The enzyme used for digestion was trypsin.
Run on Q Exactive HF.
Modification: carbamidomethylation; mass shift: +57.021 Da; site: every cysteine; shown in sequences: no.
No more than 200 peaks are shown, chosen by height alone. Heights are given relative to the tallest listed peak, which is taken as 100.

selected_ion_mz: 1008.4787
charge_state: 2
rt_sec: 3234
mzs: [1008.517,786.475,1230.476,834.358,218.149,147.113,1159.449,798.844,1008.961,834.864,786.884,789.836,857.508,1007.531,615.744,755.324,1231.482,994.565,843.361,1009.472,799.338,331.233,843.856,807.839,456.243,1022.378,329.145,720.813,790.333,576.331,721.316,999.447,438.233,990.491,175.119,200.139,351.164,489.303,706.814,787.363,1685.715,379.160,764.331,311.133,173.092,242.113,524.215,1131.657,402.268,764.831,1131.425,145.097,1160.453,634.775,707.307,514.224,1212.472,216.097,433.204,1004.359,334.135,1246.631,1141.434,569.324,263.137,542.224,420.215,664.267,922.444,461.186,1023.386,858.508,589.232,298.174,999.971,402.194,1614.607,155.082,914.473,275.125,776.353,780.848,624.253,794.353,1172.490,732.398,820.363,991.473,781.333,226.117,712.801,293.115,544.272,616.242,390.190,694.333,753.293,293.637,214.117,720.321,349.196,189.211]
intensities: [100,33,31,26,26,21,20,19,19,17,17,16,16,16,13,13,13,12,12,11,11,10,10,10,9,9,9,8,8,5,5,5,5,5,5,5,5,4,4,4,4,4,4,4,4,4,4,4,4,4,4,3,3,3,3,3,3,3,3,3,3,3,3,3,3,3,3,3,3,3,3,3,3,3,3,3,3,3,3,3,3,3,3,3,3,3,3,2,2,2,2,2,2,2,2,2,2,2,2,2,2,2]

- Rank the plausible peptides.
    ATSSMEYDHHAPLSSAIAK [very high]

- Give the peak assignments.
  145.097 (a2); 147.113 (y1); 155.082 (b2-H2O); 173.092 (b2); 200.139 (y2-H2O); 218.149 (y2); 242.113 (b3-H2O); 275.125 (internal HH); 293.115 (internal EY); 298.174 (internal PLS); 329.145 (b4-H2O); 331.233 (y3); 402.268 (y4); 456.243 (internal PLSSA); 461.186 (internal DHHA); 489.303 (y5); 569.324 (internal PLSSAI); 576.331 (y6); 589.232 (b6-H2O); 615.744 (b11(2+)); 616.242 (b11(2+)+i); 664.267 (b12(2+)); 720.813 (b13(2+)); 721.316 (b13(2+)+i); 755.324 (b14-H2O(2+)); 764.331 (b14(2+)); 764.831 (b14(2+)+i); 786.475 (y8); 798.844 (b15-H2O(2+)); 799.338 (b15-H2O(2+)+i); 807.839 (b15(2+)); 834.358 (b16-H2O(2+)); 834.864 (b16-H2O(2+)+i); 843.361 (b16(2+)); 843.856 (b16(2+)+i); 857.508 (y9); 858.508 (y9+i); 922.444 (y17(2+)); 994.565 (y10); 999.971 (parent-NH3(2+)); 1004.359 (b9-H2O); 1022.378 (b9); 1023.386 (b9+i); 1141.434 (b10-H2O); 1159.449 (b10); 1160.453 (b10+i); 1212.472 (b11-H2O); 1230.476 (b11); 1231.482 (b11+i); 1246.631 (y12); 1685.715 (b16)

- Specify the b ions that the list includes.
  b2, b9, b10, b11, b12, b13, b14, b15 and b16.

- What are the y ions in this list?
  y1, y2, y3, y4, y5, y6, y8, y9, y10, y12 and y17.